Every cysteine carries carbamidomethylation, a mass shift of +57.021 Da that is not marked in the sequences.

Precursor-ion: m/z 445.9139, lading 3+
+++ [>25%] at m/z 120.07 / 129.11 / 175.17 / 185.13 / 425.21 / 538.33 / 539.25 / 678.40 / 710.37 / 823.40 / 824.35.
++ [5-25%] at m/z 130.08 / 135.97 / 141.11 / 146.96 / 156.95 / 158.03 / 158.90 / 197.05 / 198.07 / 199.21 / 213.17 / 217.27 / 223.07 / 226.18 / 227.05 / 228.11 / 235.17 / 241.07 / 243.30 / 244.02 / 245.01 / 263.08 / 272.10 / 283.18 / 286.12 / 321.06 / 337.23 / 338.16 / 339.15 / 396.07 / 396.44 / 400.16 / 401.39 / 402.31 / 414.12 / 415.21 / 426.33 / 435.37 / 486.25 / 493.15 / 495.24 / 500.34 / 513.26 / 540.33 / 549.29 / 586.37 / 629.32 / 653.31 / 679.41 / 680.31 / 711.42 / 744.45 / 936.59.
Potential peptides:
1. VGDKILGDLSYR (near certain, 99%)
Elemental formula: C59H98N16O19; Calculated monoisotopic mass: 1334.7194 Da; Precursor error: +0.3 ppm; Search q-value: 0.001; Species: Homo sapiens; Precursor neutral mass: 1334.720 Da; Order not fixed by the main ion series: V1-D3
Explained peaks: {"175.17": "y(1)", "338.16": "y(2)", "425.21": "y(3)", "213.17": "y(3)++", "538.33": "y(4)", "653.31": "y(5)", "710.37": "y(6)", "823.40": "y(7)", "936.59": "y(8)", "272.10": "b(3)", "513.26": "b(5)", "495.24": "b(5)-H2O", "129.11": "a(2)", "400.16": "b(4) or b(8)++", "135.97": "Imm-Y", "426.33": "y(3) isotope", "711.42": "y(6) isotope"}

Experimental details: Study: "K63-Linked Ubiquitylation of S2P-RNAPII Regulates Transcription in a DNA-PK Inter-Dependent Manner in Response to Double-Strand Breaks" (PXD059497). Species sampled: Homo sapiens. Experimental condition: strain: U2OS; material: cell lysate immunoprecipitate; treatment: neocarzinostatin; time: 30 min; antibody: S2P-RNAPII; extract: immunoprecipitation, on-bead digestion. Enzyme: trypsin. Run on Orbitrap Fusion Lumos, fragmented with HCD. Low-resolution MS/MS; allow 0.5 m/z on fragment masses.